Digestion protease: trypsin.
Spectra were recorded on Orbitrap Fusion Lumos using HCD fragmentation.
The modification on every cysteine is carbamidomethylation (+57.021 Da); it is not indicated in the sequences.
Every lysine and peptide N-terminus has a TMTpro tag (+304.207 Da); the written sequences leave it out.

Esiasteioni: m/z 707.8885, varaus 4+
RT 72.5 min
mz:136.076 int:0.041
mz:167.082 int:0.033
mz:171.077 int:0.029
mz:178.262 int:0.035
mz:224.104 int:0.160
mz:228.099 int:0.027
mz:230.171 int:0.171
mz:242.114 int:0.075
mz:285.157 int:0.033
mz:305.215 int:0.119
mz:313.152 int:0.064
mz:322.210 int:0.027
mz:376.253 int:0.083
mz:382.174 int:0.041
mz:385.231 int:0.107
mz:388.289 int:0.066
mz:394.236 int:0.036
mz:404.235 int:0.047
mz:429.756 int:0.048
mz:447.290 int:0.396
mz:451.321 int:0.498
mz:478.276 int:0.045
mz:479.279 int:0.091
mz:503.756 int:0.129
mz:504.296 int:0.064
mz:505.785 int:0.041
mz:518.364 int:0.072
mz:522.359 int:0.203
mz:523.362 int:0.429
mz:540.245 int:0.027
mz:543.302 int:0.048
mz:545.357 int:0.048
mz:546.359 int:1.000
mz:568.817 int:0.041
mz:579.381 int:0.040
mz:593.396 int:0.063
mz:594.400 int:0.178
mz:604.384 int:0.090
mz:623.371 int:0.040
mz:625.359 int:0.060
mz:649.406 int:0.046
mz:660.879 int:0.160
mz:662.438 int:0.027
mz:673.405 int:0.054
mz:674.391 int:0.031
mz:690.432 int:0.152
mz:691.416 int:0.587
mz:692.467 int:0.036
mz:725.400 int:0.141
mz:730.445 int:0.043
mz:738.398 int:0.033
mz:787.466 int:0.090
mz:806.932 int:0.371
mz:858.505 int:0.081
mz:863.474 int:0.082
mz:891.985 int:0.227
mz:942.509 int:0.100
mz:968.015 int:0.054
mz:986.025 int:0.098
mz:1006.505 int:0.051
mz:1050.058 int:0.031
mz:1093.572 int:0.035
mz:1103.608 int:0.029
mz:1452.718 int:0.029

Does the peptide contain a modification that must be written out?
Modifications to report: none.

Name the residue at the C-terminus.
Residue: lysine (K).

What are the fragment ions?
b3: 546.359
y1: 451.321
b2: 447.290
y11++: 806.932
y13++: 891.985
int(PSG-H2O): 224.104
y9++: 660.879
y10++: 725.400
tag ion: 305.215
y14++: 942.509
y15++: 986.025
b6: 787.466
b1: 376.253
y12++: 863.474
b7: 858.505
int(PSG): 242.114
a3: 518.364
int(PSGA): 313.152
y6++: 504.296
y8++: 625.359
b5: 730.445
y7++: 568.817
imm(Y): 136.076
y3: 623.371
y18++: 1093.572
y4: 738.398
y17++: 1050.058
b10: 1103.608

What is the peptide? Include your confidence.
1. AAVPSGASTGIYEALELRDGDK: 0.99

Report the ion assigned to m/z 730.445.
You are looking at b5 at m/z 730.445, which corresponds to the first 5 residues (AAVPS), charge 1+.

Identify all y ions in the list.
y1, y3, y4, y6, y7, y8, y9, y10, y11, y12, y13, y14, y15, y17 and y18.

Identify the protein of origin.
Gamma-enolase (Eno2, P17183), residues 33 to 54; it is shared, with other genes numbering 1.